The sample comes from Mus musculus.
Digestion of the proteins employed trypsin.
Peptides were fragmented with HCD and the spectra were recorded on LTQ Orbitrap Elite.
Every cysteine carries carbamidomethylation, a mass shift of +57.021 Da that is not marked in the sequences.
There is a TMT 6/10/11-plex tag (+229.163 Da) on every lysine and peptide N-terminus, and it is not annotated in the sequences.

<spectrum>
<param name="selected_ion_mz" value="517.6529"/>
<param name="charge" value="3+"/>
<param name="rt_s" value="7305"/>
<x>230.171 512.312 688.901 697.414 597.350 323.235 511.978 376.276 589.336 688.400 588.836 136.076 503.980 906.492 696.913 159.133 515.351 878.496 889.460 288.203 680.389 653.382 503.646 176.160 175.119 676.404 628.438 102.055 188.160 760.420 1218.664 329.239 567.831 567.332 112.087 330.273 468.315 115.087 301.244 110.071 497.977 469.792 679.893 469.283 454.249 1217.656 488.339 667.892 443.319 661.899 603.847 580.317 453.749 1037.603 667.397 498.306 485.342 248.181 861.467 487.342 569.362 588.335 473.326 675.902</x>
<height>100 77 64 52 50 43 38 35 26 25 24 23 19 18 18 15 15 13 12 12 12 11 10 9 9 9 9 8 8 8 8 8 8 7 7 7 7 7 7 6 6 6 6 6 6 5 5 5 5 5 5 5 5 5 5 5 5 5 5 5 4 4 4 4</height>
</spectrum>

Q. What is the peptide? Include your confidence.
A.
1. VREYELRK (confident, 98%)

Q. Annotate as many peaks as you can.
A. 376.276: y1+ | 323.235: y3++ | 469.283: y5++ | 329.239: b1+ | 485.342: b2+ | 906.492: b5+ | 453.749: b5++ | 588.335: b7++ | 515.351: y2-NH3+ | 628.438: y3-NH3+ | 468.315: b2-NH3+ | 597.350: b3-NH3+ | 760.420: b4-NH3+ | 889.460: b5-NH3+ | 301.244: a1+ | 878.496: a5+ | 511.978: precursor-NH3+++ | 102.055: imm(E) | 112.087: imm(R-NH3) | 136.076: imm(Y) | 230.171: intact tag

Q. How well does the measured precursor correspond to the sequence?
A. +1.5 ppm, based on a calculated m/z of 517.6521.

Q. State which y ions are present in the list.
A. y1, y3 and y5.